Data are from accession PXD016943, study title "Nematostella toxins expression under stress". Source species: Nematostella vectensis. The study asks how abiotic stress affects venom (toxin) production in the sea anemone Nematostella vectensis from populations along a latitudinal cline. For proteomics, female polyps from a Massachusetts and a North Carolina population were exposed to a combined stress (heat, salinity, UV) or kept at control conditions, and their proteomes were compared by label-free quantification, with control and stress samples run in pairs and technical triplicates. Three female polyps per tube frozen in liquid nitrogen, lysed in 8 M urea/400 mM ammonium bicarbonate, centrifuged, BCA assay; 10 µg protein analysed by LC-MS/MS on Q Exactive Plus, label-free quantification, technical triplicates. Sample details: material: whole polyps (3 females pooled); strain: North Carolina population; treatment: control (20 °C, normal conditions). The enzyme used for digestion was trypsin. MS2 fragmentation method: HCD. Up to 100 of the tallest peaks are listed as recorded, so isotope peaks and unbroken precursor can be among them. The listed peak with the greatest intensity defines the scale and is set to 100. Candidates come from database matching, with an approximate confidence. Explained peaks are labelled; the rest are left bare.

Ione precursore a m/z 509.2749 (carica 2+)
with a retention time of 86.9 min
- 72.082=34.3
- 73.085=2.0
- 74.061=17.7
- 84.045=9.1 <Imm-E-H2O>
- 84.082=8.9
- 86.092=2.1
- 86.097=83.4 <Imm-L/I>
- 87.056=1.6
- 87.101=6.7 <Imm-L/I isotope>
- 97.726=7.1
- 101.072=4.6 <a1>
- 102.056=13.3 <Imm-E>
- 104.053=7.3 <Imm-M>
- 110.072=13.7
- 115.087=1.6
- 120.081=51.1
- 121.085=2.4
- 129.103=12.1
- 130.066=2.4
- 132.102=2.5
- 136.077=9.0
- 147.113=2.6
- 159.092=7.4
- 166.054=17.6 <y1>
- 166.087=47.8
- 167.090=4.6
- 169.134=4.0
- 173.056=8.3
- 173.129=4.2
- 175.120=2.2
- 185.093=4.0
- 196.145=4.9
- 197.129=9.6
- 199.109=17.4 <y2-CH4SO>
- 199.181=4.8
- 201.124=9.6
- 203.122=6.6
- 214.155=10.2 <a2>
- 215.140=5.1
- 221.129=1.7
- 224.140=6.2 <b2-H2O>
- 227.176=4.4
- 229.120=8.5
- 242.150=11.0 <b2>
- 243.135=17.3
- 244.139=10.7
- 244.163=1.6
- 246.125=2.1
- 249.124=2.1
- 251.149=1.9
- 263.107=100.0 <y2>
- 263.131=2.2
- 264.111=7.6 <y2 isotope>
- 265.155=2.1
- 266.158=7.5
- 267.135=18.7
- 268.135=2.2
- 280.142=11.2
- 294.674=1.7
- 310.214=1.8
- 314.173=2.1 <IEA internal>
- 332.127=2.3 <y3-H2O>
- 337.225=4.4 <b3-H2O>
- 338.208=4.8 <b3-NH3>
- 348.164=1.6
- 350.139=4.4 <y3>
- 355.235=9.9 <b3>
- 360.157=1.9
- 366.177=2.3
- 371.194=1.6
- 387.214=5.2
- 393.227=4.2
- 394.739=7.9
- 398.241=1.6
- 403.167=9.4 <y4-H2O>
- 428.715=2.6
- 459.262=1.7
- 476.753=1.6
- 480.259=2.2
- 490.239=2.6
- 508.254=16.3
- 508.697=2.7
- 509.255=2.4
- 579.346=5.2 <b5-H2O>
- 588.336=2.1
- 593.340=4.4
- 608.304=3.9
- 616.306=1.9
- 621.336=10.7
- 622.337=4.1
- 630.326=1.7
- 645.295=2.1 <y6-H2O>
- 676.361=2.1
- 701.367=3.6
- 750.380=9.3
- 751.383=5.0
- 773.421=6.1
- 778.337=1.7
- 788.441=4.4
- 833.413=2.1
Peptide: QLIIEASPM[+15.9949]
Reliability: 90%
Formula: C44H76N10O15S
Mass error: +13.8 ppm
Intensity explained: 40%
Protein: Vitellogenin (NEMVEDRAFT_v1g205229, A7S177)
Residues: 1163-1171
Organism: Nematostella vectensis
Specificity: one end was not made by the enzyme